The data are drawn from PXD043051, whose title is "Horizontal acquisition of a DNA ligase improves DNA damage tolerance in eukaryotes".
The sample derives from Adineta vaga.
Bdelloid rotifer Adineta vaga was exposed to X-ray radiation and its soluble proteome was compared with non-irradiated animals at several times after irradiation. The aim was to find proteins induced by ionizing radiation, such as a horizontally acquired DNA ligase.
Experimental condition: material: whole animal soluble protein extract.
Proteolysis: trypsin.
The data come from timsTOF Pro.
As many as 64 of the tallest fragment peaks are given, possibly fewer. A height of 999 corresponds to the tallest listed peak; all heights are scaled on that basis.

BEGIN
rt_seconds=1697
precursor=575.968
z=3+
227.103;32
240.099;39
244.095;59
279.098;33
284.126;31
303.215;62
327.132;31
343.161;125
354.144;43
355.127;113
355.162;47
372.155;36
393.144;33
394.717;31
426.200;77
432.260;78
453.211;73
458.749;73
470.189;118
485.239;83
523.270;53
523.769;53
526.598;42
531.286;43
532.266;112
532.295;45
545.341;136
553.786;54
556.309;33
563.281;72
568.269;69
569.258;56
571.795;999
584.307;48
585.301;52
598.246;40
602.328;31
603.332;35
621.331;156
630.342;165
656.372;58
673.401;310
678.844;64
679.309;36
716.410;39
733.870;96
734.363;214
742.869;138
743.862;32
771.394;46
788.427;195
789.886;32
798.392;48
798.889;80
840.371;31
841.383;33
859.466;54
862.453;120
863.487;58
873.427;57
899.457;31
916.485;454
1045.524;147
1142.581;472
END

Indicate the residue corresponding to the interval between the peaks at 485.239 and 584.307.
The observed gap, 99.068, agrees with the residue mass of valine (V), 99.068.

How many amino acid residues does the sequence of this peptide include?
It has 15 residues.

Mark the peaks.
303.215 y2 +KR; 432.260 y3 +E; 545.341 y4 +I; 673.401 y5 +Q; 788.427 y6 +D; 394.717 y6^2+; 859.466 y7 +A; 916.485 y8 +G; 458.749 y8^2+; 1045.524 y9 +E; 523.270 y9^2+; 1142.581 y10 +P; 571.795 y10^2+; 621.331 y11^2+ +V; 678.844 y12^2+ +D; 742.869 y13^2+ +Q; 485.239 b4; 584.307 b5 +V; 656.372 y5-17; 771.394 y6-17; 899.457 y8-17; 563.281 y10-17^2+; 733.870 y13-18^2+; 734.363 y13-17^2+; 798.392 y14-17^2+; 556.309 a5; 227.103 int(PE); 244.095 int(QD); 284.126 int(PEG); 343.161 int(QDV); 355.162 int(PEGA); 372.155 int(QQD); 470.189 int(PEGAD); 598.246 int(PEGADQ); 523.769 y9^2+ M+1; 798.889 y14-17^2+ M+1

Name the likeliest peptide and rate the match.
1. IQQDVPEGADQIEKR - 0.99

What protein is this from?
Spectrin alpha chain (EDS130_LOCUS7387, A0A813WB21, Adineta ricciae), residues 223 to 237; the same sequence is also encoded elsewhere (other genes: 2).